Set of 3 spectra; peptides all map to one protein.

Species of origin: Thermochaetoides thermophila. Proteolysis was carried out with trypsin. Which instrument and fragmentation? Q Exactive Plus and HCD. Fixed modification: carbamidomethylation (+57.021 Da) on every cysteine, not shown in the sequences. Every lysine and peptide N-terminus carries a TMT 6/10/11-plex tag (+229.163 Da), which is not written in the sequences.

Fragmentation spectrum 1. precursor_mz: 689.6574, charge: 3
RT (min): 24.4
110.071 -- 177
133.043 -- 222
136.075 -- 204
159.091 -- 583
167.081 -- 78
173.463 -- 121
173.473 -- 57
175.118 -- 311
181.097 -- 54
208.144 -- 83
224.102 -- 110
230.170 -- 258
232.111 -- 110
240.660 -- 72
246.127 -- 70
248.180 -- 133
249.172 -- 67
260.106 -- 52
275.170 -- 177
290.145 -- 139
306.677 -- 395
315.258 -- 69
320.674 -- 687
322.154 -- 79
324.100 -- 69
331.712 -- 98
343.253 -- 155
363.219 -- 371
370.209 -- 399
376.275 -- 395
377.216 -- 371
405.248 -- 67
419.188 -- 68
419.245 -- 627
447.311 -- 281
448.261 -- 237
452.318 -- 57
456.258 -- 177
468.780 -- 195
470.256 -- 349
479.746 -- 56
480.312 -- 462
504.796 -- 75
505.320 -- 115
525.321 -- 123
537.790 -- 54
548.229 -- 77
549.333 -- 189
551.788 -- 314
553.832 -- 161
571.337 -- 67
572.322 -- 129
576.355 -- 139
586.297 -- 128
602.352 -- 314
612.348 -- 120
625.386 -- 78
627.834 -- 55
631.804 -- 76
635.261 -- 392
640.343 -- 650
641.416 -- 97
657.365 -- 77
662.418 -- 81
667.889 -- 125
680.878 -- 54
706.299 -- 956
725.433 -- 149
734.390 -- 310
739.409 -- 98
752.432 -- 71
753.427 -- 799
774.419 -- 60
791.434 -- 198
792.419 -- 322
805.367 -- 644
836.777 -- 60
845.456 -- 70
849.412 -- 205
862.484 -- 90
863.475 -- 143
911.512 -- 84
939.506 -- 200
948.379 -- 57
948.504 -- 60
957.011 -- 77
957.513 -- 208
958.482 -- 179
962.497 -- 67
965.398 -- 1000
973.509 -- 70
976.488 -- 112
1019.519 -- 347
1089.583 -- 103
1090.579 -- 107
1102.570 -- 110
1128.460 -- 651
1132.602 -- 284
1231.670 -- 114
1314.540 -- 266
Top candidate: IHCIWYCVASEEDR 0.99
Assignments: 110.071: immonium H, 133.043: immonium C(cam), 136.075: immonium Y, 159.091: immonium W, 175.118: y1, 230.170: tag ion, 232.111: int(CV-CO), 240.660: b2++, 260.106: int(CV), 290.145: y2, 315.258: a1, 320.674: b3++, 324.100: int(YC), 343.253: b1, 377.216: b4++, 419.188: y3, 452.318: a2, 470.256: b5++, 480.312: b2, 548.229: y4, 551.788: b6++, 612.348: a3, 631.804: b7++, 635.261: y5, 640.343: b3, 706.299: y6, 725.433: a4, 753.427: b4, 805.367: y7, 911.512: a5, 939.506: b5, 948.379: y8-NH3, 965.398: y8, 1102.570: b6, 1128.460: y9, 1314.540: y10

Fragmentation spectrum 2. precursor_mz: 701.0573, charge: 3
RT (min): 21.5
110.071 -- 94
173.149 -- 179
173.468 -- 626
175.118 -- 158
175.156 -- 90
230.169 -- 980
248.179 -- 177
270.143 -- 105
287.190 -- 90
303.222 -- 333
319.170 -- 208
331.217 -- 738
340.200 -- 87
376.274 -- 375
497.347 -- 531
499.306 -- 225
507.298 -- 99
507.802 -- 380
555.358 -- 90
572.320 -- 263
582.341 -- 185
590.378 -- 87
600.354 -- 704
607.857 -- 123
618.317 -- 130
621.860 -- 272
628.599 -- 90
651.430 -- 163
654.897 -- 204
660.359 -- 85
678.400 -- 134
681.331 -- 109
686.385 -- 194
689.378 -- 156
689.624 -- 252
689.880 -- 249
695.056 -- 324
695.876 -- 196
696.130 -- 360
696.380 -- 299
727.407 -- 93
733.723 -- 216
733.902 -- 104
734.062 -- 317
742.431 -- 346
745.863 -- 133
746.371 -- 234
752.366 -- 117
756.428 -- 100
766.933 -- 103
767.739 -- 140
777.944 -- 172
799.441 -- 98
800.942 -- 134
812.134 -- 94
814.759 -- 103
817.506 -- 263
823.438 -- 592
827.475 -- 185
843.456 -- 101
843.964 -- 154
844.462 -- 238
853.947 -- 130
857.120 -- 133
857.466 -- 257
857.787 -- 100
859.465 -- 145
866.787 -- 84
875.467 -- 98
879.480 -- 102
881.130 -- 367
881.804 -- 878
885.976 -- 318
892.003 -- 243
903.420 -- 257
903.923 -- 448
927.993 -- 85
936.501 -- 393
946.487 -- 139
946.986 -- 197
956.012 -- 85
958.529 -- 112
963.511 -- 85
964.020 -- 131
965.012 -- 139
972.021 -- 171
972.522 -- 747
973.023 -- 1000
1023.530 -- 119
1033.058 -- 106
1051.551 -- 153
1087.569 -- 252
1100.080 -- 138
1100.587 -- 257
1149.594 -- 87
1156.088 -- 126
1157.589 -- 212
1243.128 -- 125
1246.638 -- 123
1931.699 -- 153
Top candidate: TGPGKDEVLQAVEGSR 0.99
Assignments: 175.118: y1, 230.169: tag ion, 303.222: a1, 319.170: y3, 331.217: b1, 507.802: b6++, 572.320: b7++, 618.317: y6, 621.860: b8++, 678.400: b9++, 695.056: precursor-H2O+++, 733.902: b10-NH3++, 742.431: b10++, 746.371: y7, 777.944: b11++, 827.475: b12++, 857.466: y14++, 859.465: y8, 885.976: y15++, 892.003: b13++, 958.529: y9, 964.020: b15++, 1087.569: y10

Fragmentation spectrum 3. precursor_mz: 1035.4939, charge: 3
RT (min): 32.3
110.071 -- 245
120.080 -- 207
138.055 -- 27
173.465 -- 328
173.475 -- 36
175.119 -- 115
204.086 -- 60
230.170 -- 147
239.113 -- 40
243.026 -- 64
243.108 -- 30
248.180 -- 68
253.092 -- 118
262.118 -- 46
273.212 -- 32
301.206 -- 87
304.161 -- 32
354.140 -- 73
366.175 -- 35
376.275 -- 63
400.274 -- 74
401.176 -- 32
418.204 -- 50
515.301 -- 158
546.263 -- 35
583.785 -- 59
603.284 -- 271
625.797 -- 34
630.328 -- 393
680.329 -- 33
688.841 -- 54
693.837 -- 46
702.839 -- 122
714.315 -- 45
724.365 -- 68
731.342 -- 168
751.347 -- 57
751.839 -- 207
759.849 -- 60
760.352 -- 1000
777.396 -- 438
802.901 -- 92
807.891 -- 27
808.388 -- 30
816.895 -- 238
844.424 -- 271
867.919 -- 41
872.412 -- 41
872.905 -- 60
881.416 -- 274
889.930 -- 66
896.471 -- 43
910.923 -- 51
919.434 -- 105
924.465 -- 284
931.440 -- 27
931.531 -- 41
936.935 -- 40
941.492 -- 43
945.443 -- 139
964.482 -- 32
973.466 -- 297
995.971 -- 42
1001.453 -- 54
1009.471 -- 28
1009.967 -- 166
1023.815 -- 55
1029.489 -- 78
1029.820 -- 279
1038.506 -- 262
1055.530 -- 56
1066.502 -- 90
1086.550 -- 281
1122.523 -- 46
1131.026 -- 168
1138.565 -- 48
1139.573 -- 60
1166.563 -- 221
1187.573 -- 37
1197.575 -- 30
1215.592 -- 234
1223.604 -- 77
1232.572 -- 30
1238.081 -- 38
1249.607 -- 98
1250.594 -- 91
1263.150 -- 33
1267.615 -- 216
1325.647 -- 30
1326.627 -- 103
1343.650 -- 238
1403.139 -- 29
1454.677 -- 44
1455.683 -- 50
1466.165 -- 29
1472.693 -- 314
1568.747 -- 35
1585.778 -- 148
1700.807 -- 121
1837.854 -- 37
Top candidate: AVDDFFNQTHDIEQELELQGQNER 0.99
Assignments: 110.071: immonium H, 120.080: immonium F, 175.119: y1, 230.170: tag ion, 239.113: int(TH), 243.108: int(NQ), 253.092: int(HD), 262.118: int(FN), 273.212: a1, 301.206: b1, 304.161: y2, 354.140: int(THD), 366.175: y6++, 400.274: b2, 401.176: y3-NH3, 418.204: y3, 515.301: b3, 546.263: y4, 603.284: y5, 630.328: b4, 693.837: b10-H2O++, 702.839: b10++, 714.315: y6-NH3, 731.342: y6, 751.347: b11-H2O++, 751.839: b11-NH3++, 760.352: b11++, 777.396: b5, 807.891: b12-H2O++, 808.388: b12-NH3++, 816.895: b12++, 844.424: y7, 872.412: b13-H2O++, 872.905: b13-NH3++, 881.416: b13++, 896.471: a6, 910.923: y15-NH3++, 919.434: y15++, 924.465: b6, 936.935: b14-NH3++, 945.443: b14++, 973.466: y8, 1001.453: b15-NH3++, 1009.967: b15++, 1029.489: precursor-H2O+++, 1029.820: precursor-NH3+++, 1038.506: b7, 1066.502: b16++, 1086.550: y9, 1122.523: b17-NH3++, 1131.026: b17++, 1138.565: a8, 1139.573: a8 isotope, 1166.563: b8, 1187.573: b18++, 1197.575: y10-H2O, 1215.592: y10, 1238.081: y20++, 1249.607: b9-H2O, 1250.594: b9-NH3, 1267.615: b9, 1325.647: y11-H2O, 1326.627: y11-NH3, 1343.650: y11, 1454.677: y12-H2O, 1455.683: y12-H2O isotope, 1472.693: y12, 1568.747: y13-NH3, 1585.778: y13, 1700.807: y14, 1837.854: y15

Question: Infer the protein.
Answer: G domain-containing protein (CTHT_0071850, G0SFR6, Chaetomium thermophilum).

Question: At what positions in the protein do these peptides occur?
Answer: AVDDFFNQTHDIEQELELQGQNER (53-76), IHCIWYCVASEEDR (114-127), TGPGKDEVLQAVEGSR (424-439).

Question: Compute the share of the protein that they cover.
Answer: 54 of 521 residues; coverage 10%.